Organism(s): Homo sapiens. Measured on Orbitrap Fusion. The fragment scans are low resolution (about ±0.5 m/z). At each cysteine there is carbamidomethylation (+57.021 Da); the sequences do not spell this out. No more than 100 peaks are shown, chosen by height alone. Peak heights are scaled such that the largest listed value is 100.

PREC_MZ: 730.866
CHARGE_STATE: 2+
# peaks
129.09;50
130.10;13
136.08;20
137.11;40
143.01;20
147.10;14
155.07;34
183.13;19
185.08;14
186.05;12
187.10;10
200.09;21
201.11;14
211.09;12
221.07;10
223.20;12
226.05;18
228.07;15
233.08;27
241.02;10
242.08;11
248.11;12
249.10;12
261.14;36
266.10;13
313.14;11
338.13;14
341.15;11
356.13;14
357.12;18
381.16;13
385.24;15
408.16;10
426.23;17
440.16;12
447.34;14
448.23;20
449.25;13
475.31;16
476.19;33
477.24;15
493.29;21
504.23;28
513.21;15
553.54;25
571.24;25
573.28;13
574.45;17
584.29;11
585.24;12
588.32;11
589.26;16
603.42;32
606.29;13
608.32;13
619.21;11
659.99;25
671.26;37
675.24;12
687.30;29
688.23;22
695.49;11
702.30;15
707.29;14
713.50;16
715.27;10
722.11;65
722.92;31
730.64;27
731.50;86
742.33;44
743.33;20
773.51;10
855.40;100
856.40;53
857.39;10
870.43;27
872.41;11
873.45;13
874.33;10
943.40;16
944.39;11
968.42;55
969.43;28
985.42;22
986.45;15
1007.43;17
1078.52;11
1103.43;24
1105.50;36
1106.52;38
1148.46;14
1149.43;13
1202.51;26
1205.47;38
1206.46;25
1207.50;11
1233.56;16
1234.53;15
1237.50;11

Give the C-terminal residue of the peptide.
Lysine [K].

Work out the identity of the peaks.
155.07: y1, 385.24: y3, 571.24: y5, 707.29: y6, 870.43: y7, 985.42: y8, 493.29: y8^2+, 1148.46: y9, 1205.47: y10, 603.42: y10^2+, 659.99: y11^2+, 695.49: y12^2+, 143.01: b2, 313.14: b4, 476.19: b5, 137.11: y1-H2O, 266.10: y2-H2O, 968.42: y8-NH3, 573.28: b6-H2O, 872.41: b8-H2O, 228.07: a3, 448.23: a5, 722.11: parent-H2O^2+, 136.08: Imm-Y, 969.43: y8-NH3 iso1, 986.45: y8 iso1, 1149.43: y9 iso1, 1206.46: y10 iso1

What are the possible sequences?
AALGYDYK[Label:13C(6)15N(2)]GETEK[Label:13C(6)15N(2)] (99%)